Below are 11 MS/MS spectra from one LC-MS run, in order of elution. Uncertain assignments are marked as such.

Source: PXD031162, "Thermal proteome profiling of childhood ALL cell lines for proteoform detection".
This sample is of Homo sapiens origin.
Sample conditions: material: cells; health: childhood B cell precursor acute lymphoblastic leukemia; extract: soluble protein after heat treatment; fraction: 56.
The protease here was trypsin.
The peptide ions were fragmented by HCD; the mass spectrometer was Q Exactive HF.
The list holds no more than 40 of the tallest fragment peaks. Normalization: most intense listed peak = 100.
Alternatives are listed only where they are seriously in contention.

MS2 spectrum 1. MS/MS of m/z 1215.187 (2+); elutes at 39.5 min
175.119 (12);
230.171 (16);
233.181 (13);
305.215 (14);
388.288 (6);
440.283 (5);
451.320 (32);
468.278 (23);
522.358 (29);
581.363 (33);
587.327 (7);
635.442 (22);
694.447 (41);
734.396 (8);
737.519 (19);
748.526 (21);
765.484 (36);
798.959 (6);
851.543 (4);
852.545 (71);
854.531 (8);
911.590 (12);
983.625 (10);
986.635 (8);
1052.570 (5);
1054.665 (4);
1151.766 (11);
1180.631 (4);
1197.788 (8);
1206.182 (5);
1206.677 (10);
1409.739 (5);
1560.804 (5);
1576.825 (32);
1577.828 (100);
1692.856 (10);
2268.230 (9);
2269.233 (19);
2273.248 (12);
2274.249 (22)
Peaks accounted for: y1 175.12; intact tag 305.22; y5 587.33; y6 734.40; b1 737.52; b9++ 798.96; b2 852.55; y10 1180.63; p-H2O++ 1206.18; p-NH3++ 1206.68; y12 1409.74; y14-NH3 1560.80; y14 1577.83; y15 1692.86
Candidate peptides:
1) [TMTpro]-K[TMTpro]DPATQQ[Deamidated]AFVFGQNLR - 40%
2) [TMTpro]-K[TMTpro]DPATQQAFVFGQNLR with an M+1 precursor - 30%
3) [TMTpro]-K[TMTpro]DPATQ[Deamidated]QAFVFGQNLR - 20%
Either deamidation, or the instrument picked a heavier isotope.
Taxon: Homo sapiens
Measured neutral mass: 2428.359 Da

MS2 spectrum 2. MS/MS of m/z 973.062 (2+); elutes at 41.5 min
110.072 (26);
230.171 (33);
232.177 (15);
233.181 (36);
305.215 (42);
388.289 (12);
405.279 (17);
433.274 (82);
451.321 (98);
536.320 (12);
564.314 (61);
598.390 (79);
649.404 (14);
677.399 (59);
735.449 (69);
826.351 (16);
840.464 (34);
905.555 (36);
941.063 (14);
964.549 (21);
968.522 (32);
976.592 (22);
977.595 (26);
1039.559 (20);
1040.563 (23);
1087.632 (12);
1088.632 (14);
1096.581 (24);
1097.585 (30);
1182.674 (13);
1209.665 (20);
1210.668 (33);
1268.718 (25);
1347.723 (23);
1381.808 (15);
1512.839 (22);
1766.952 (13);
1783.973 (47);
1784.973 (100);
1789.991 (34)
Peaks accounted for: imm. H 110.07; intact tag 305.22; a1 405.28; b1 433.27; y1 451.32; a2 536.32; b2 564.31; y2 598.39; a3 649.40; b3 677.40; y3 735.45; b4 840.46; y5 905.56; b5 968.52; y6 976.59; y6 M+1 977.60; b6 1039.56; b6 M+1 1040.56; y7-NH3 1087.63; y7-NH3 M+1 1088.63; b7 1096.58; b7 M+1 1097.59; b8 1209.67; b8 M+1 1210.67
Candidate peptides:
1) [TMTpro]-QMLYQAGLHFK[TMTpro] with an M+1 precursor - 99%
Chemical formula: C78[13C]14H144N18[15N]4O21S
Taxon: Homo sapiens
Measured neutral mass: 1944.109 Da (M+1 peak)

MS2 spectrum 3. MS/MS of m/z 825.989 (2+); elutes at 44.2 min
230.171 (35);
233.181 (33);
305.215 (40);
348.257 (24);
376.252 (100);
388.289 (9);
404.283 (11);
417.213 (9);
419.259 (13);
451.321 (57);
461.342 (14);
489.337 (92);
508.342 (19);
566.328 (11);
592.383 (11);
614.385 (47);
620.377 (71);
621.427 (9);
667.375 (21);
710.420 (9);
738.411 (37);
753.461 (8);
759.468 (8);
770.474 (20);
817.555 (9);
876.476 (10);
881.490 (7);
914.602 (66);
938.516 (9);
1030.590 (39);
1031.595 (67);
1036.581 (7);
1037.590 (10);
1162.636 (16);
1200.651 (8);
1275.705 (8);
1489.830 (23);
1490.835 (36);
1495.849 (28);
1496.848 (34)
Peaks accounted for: intact tag 305.22; a1 348.26; b1 376.25; int(PYGV) 417.21; y1 451.32; a2 461.34; b2 489.34; a3 592.38; y2 614.39; b3 620.38; y4 770.47; y6 1030.59; y6 M+1 1031.60; b7 1036.58; b7 M+1 1037.59
Candidate peptides:
1) [TMTpro]-AIMPYGVYK[TMTpro] with an M+1 precursor - 99%
Chemical formula: C66[13C]14H126N12[15N]4O18S
Taxon: Homo sapiens
Measured neutral mass: 1649.963 Da (M+1 peak)

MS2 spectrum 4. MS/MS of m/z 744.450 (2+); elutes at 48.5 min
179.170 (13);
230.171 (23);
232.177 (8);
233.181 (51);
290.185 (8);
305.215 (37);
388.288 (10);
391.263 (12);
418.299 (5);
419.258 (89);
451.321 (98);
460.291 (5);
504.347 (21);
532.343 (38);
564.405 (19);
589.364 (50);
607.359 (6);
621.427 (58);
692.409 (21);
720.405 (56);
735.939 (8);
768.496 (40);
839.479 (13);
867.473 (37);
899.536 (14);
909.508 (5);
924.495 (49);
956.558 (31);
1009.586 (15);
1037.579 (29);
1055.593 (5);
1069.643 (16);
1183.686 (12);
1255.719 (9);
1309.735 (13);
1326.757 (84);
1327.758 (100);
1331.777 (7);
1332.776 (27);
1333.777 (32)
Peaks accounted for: intact tag 305.22; a1 391.26; b1 419.26; y1 451.32; a2 504.35; b2 532.34; y2 564.41; b3 589.36; y3 621.43; a4 692.41; b4 720.41; p-NH3++ 735.94; y4 768.50; a5 839.48; b5 867.47; y5 899.54; b6 924.50; y6 956.56; a7 1009.59; b7 1037.58; y7 1069.64
Candidate peptides:
1) [TMTpro]-NLGMFGIK[TMTpro] - 99%
Chemical formula: C56[13C]14H116N12[15N]4O16S
Taxon: Homo sapiens
Measured neutral mass: 1486.885 Da
Termini: one end was not made by the enzyme

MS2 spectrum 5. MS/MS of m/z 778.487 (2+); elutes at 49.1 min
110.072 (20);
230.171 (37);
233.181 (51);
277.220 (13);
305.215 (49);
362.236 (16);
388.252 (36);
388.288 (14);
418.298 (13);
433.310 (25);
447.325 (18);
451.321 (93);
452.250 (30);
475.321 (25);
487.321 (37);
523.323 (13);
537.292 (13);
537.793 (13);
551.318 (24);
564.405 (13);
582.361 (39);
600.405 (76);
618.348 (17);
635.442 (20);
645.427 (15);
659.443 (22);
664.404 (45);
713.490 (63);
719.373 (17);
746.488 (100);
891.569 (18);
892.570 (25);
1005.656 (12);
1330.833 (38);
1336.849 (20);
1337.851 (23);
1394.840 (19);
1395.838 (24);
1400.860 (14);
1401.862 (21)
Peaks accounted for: intact tag 305.22; y1-H2O 433.31; y1 451.32; b1 452.25; b2-CH4SO 487.32; a2 523.32; b2 551.32; y2 582.36; b3-CH4SO 600.41; b3 664.40; b4-CH4SO 713.49; y5 891.57; y5 M+1 892.57
Candidate peptides:
1) [TMTpro]-M[Oxidation]VLLPVMK[TMTpro] with an M+1 precursor - 99%
Chemical formula: C59[13C]14H129N11[15N]4O16S2
Taxon: Homo sapiens
Measured neutral mass: 1554.959 Da (M+1 peak)

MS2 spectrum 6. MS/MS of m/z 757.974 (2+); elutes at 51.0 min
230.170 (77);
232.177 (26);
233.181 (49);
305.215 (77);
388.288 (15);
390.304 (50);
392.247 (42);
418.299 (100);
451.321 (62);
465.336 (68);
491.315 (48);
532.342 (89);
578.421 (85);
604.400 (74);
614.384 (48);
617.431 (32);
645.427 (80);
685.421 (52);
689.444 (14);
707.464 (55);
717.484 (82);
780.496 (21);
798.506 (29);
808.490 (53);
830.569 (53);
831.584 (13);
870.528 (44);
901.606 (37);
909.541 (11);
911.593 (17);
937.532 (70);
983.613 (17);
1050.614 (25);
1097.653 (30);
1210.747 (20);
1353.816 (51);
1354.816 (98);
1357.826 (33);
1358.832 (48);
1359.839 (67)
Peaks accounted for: none made
Candidate peptides: unassigned
Measured neutral mass: 1513.933 Da

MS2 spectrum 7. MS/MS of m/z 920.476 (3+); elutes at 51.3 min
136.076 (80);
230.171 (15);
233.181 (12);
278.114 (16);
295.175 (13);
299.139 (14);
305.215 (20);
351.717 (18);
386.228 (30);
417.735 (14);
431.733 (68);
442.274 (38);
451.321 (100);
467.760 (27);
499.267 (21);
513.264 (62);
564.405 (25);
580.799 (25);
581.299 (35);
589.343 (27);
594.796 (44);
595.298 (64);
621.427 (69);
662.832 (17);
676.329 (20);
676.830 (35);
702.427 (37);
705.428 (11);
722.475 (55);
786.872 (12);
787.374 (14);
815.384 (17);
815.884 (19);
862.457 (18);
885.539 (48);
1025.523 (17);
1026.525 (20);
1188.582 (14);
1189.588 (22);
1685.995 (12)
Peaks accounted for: imm. Y 136.08; int(YGG) 278.11; b2++ 295.18; intact tag 305.22; b3++ 351.72; b4++ 431.73; b1 442.27; y1 451.32; b5++ 513.26; y2 564.41; b2 589.34; b6++ 594.80; b6++ M+1 595.30; y3 621.43; b7++ 676.33; b7++ M+1 676.83; b3 702.43; y4 722.48; b4 862.46; y5 885.54; b5 1025.52; b5 M+1 1026.53; b6 1188.58; b6 M+1 1189.59
Candidate peptides:
1) [TMTpro]-HFLC[Carbamidomethyl]YYYYGGMIYTGLK[TMTpro] with an M+2 precursor - 99%
Chemical formula: C120[13C]14H191N23[15N]4O31S2
Taxon: Homo sapiens
Measured neutral mass: 2758.406 Da (M+2 peak)

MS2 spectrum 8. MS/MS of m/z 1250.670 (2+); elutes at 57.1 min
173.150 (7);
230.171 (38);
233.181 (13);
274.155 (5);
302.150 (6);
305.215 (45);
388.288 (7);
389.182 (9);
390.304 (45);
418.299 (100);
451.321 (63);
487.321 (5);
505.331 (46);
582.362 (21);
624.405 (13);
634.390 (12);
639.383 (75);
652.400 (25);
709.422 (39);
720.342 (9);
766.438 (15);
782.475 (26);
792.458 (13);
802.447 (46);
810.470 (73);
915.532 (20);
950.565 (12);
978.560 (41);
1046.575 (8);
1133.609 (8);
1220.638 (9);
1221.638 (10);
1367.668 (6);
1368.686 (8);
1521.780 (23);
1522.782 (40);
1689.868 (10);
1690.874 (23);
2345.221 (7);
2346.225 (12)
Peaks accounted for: int(PGF) 302.15; intact tag 305.22; int(PGFS) 389.18; a1 390.30; b1 418.30; y1 451.32; b2-H2O 487.32; b2 505.33; y2 582.36; a3 624.41; b3-H2O 634.39; y3 639.38; b3 652.40; b4 709.42; a5 782.48; b5-H2O 792.46; y4 802.45; b5 810.47; y5 915.53; a7 950.57; b7 978.56; y6 1046.58; y7 1133.61; y8 1220.64; y8 M+1 1221.64; y11 1521.78; y11 M+1 1522.78; y13 1689.87; y13 M+1 1690.87
Candidate peptides:
1) [TMTpro]-ISFGTPAPGFSSMLYGMK[TMTpro] with an M+1 precursor - 99%
Chemical formula: C103[13C]14H181N21[15N]4O30S2
Taxon: Homo sapiens
Measured neutral mass: 2499.325 Da (M+1 peak)

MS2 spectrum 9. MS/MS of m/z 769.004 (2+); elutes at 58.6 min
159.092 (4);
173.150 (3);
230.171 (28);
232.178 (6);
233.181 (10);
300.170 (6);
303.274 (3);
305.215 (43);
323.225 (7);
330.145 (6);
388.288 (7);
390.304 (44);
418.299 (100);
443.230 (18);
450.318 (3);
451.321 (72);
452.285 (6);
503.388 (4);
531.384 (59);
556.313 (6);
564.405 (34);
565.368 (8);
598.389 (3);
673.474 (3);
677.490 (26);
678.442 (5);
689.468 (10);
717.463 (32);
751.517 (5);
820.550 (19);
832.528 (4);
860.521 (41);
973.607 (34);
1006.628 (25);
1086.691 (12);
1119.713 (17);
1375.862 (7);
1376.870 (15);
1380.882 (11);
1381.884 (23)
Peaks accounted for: imm. W 159.09; int(IW) 300.17; intact tag 305.22; int(WE[Methyl]) 330.15; a1 390.30; b1 418.30; int(IWE[Methyl]) 443.23; y1 451.32; a2 503.39; b2 531.38; int(IWE[Methyl]L) 556.31; y2 564.41; y3 677.49; a3 689.47; b3 717.46; y4 820.55; a4 832.53; b4 860.52; b5 973.61; y5 1006.63; b6 1086.69; y6 1119.71
Candidate peptides:
1) [TMTpro]-IIWE[Methyl]LIK[TMTpro] - 90%
Chemical formula: C63[13C]14H127N11[15N]4O16
Taxon: Homo sapiens
Measured neutral mass: 1535.993 Da

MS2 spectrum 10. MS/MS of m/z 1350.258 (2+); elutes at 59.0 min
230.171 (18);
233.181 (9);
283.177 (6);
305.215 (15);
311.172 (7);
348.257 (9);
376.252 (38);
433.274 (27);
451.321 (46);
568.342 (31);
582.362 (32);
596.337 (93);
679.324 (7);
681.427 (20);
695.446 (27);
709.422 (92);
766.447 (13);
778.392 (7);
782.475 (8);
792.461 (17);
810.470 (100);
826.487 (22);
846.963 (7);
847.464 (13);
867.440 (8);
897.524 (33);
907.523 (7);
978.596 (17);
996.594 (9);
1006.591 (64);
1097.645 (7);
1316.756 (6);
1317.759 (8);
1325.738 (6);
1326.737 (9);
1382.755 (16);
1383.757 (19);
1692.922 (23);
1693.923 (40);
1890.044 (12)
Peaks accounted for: intact tag 305.22; int(VPGG) 311.17; a1 348.26; b1 376.25; b2 433.27; y1 451.32; a3 568.34; y2 582.36; b3 596.34; a4 681.43; y3 695.45; b4 709.42; a5 782.48; b5-H2O 792.46; b5 810.47; y4 826.49; y14++ 846.96; y14++ M+1 847.46; y5 897.52; b6 907.52; a7 978.60; y6 996.59; b7 1006.59; y7 1097.65; b11 1316.76; b11 M+1 1317.76; y9 1325.74; y9 M+1 1326.74; y10 1382.76; y10 M+1 1383.76; y14 1692.92; y14 M+1 1693.92
Candidate peptides:
1) [TMTpro]-AGYITPVPGGVGPMTVAMLMK[TMTpro] with an M+1 precursor - 99%
Chemical formula: C110[13C]14H206N24[15N]4O31S3
Taxon: Homo sapiens
Measured neutral mass: 2698.501 Da (M+1 peak)

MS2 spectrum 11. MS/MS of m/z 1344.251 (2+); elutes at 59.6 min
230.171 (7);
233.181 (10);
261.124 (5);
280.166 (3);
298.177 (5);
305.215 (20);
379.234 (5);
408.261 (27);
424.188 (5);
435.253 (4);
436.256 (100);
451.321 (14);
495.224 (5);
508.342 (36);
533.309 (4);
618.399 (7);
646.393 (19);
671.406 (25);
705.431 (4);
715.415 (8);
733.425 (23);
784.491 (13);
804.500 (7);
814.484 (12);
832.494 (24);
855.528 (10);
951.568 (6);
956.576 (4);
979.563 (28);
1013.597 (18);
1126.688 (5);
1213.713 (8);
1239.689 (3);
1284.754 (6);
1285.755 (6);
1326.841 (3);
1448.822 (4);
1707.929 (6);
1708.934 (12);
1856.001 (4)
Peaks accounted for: int(PY) 261.12; int(PLS-H2O) 280.17; int(PLS) 298.18; intact tag 305.22; a1 408.26; int(PYY) 424.19; b1 436.26; y1 451.32; int(PYYA) 495.22; y2 508.34; b2 533.31; a3 618.40; b3 646.39; y3 671.41; a4 705.43; b4-H2O 715.42; b4 733.43; y4 784.49; a5 804.50; b5-H2O 814.48; b5 832.49; y5 855.53; a6 951.57; y6 956.58; b6 979.56; y7 1013.60; y8 1126.69; y9 1213.71; b8 1239.69; y10 1284.75; y10 M+1 1285.76; y13 1707.93; y13 M+1 1708.93
Candidate peptides:
1) [TMTpro]-MPLSVFPYYASLGTALYGK[TMTpro] with an M+1 precursor - 99%
Chemical formula: C116[13C]14H198N22[15N]4O32S
Taxon: Homo sapiens
Measured neutral mass: 2686.487 Da (M+1 peak)